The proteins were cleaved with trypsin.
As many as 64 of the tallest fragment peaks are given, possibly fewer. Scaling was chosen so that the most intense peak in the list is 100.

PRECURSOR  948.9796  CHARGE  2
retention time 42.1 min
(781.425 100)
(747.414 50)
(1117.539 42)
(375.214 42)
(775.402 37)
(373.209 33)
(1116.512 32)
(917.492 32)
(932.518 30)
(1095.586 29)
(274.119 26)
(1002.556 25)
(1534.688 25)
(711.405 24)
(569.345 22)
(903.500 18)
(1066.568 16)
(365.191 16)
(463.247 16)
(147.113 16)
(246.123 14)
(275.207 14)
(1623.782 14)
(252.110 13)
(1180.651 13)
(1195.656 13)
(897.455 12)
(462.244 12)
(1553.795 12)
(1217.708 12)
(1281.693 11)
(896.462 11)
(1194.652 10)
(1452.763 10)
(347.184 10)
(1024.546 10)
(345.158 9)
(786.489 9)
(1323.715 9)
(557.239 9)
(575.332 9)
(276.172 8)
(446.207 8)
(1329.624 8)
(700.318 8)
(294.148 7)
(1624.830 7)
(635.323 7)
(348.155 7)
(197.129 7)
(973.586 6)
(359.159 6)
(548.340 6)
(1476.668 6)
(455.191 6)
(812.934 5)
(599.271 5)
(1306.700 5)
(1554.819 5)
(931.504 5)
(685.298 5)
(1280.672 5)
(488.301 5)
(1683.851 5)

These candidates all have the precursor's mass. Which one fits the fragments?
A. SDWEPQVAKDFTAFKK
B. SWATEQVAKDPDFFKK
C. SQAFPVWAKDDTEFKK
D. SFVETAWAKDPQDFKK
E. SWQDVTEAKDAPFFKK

Candidate B. Looking at matched b and y ions, we get 2 for A, 11 for B, 2 for C, 2 for D and 6 for E.

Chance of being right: 0.99
Ion assignments:
- y1, 147.113
- a2, 246.123
- b2, 274.119
- y2, 275.207
- b3, 345.158
- internal TEQ, 359.159
- b4, 446.207
- b5-H2O, 557.239
- y4, 569.345
- internal PDFFK, 635.323
- b6-H2O, 685.298
- y6, 781.425
- y7, 896.462
- y8, 1024.546
- y9, 1095.586
- y10, 1194.652
- y10 isotope, 1195.656
Probable co-eluting peptide: LTESDATLYKPALEAM[+15.9949]K (2+, m/z 948.98): y2 294.148, y7 775.402, y8 903.500, y9 1066.568, y14 1553.795